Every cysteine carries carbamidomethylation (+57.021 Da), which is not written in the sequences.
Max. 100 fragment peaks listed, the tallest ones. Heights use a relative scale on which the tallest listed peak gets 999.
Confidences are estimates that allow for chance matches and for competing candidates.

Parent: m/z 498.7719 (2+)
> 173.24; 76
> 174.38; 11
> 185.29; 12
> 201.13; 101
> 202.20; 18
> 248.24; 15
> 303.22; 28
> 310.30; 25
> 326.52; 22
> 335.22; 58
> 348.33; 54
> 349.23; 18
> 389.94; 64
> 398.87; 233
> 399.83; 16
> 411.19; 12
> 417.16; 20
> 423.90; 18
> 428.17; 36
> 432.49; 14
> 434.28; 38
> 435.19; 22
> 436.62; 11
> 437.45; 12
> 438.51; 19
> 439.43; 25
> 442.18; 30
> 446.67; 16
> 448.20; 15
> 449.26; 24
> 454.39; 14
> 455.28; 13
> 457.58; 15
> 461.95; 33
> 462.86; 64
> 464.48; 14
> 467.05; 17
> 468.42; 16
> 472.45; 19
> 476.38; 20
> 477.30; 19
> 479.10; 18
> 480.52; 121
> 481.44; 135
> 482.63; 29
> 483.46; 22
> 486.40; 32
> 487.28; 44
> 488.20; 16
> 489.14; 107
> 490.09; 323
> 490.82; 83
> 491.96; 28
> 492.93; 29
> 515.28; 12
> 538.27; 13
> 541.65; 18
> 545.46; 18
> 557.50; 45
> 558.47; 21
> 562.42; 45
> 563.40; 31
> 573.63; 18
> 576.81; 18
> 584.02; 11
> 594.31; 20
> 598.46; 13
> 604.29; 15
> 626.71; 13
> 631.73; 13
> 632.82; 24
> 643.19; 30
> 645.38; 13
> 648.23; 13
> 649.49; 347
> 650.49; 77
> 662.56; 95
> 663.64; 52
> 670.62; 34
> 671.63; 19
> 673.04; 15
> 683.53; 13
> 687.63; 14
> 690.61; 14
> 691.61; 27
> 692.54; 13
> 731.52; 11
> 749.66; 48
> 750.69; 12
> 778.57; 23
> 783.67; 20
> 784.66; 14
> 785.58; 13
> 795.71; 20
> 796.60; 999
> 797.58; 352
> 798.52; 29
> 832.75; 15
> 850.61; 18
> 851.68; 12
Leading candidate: SLFSQVSTK (99%)
Mods: none
Chemical formula: C44H73N11O15
Precursor mass error: +0.5 ppm
Share of listed intensity explained: 59%
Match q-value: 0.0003
Precursor neutral mass: 995.529 Da
Annotation:
796.60	y7+
797.58	y7+ isotope
649.49	y6+
490.09	p-H2O++
398.87	y7++
201.13	b2+
662.56	b6+
650.49	y6+ isotope
173.24	a2+
335.22	y3+
348.33	b3+
663.64	b6+ isotope
749.66	b7+
562.42	y5+
434.28	y4+
778.57	y7-H2O+
750.69	b7+ isotope

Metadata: This sample is of Selaginella moellendorffii origin. Experimental condition: run type: fraction series; material: green tissue; extract: native protein extract, size exclusion chromatography; fraction: SEC fraction 30. Digestion of the proteins employed trypsin. Instrument = Orbitrap Fusion Lumos. Fragment masses are of low resolution, good to about 0.5 m/z.